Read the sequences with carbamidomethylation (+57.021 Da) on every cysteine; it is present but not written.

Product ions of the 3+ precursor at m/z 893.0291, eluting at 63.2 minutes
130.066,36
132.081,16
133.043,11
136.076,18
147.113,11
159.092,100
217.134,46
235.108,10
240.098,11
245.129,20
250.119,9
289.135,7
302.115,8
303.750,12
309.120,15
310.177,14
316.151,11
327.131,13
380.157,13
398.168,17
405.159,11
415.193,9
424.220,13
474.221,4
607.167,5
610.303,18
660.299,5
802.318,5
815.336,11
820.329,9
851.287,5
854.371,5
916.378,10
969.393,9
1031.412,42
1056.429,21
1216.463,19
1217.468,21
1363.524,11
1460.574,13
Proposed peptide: [Gln->pyro-Glu]-QQSACKETDWPFCSDEDWNYK
Reliability: confident, 99%
Modified residues: cyclisation to pyroglutamate on the N-terminus | Molecular formula: C116H157N29O41S2 | Calculated monoisotopic mass: 2676.0533 Da | Error: +4.5 ppm | Matched intensity: 80% | Bonds covered: 16 of 20 | From protein: Fibrinogen alpha chain (FGA, A0A3Q2HTG2) | Order taken from the database: Q1-Q2, C5-E7, E16-D17
What each peak is: 133.043 [imm. C(cam)], 136.076 [imm. Y], 147.113 [y1], 159.092 [imm. W], 217.134 [internal PF-CO], 240.098 [b2], 245.129 [internal PF], 289.135 [internal CK], 302.115 [internal DW], 309.120 [b3-H2O], 310.177 [y2], 327.131 [b3], 380.157 [b4-H2O], 398.168 [b4], 405.159 [internal PFC], 424.220 [y3], 474.221 [internal KETD], 610.303 [y4], 802.318 [b13-H2O 2+], 815.336 [b7], 854.371 [y6], 916.378 [b8], 969.393 [y7], 1031.412 [b9], 1056.429 [y8], 1216.463 [y9], 1217.468 [y9 M+1], 1363.524 [y10], 1460.574 [y11]

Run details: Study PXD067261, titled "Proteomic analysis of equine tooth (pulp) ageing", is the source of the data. Source species: Equus caballus. Sample conditions: material: dental pulp of cheek tooth; extract: guanidine hydrochloride extract. Enzyme: trypsin. Measurements were performed with Q Exactive HF as the instrument.